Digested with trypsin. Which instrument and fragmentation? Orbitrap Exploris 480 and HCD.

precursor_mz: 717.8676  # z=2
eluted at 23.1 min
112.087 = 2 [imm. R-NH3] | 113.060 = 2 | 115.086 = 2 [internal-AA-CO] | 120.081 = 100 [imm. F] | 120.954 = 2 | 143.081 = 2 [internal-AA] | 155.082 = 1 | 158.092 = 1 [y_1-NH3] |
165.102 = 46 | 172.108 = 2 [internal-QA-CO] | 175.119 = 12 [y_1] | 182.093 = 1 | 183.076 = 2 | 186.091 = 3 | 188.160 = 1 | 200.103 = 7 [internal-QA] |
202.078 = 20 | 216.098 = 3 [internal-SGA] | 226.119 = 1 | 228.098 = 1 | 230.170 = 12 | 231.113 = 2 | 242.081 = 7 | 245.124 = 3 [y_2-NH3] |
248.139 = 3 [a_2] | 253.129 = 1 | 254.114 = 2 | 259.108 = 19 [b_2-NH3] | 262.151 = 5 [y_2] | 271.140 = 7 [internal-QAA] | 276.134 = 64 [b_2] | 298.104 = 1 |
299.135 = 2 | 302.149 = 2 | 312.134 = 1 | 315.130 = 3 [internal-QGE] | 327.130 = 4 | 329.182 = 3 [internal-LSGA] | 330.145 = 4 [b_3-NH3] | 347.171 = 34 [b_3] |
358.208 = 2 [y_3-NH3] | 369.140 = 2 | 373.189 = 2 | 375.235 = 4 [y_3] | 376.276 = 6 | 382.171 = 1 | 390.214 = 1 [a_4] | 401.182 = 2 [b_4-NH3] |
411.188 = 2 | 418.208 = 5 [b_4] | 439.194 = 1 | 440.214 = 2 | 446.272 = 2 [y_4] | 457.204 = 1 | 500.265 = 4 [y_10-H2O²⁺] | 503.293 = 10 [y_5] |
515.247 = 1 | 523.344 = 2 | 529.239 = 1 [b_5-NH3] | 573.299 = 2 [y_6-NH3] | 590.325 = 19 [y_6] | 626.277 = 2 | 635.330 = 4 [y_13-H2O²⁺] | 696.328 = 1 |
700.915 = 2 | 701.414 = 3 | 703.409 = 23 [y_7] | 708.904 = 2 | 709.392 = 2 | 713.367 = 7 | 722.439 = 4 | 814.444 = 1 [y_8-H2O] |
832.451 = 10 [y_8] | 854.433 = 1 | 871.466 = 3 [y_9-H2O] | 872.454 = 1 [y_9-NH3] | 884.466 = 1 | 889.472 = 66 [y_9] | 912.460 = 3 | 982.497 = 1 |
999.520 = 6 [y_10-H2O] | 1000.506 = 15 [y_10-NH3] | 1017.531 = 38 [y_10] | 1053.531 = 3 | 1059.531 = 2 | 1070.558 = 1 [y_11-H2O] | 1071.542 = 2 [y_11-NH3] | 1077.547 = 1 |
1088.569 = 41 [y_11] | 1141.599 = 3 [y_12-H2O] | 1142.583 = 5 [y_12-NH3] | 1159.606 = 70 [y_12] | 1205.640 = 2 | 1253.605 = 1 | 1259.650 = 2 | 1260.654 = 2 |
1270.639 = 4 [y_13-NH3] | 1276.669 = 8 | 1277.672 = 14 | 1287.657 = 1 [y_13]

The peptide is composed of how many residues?
The peptide has 14 residues.

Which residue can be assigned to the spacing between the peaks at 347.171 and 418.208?
The match is alanine (A): gap 71.037, residue mass 71.037.

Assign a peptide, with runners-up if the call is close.
FQAAQGELSGALSR (prob. 99%)

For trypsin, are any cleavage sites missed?
It has none.

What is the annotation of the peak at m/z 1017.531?
Ion: y_10. m/z: 1017.531. Corresponds to the last 10 residues (QGELSGALSR), charge 1+.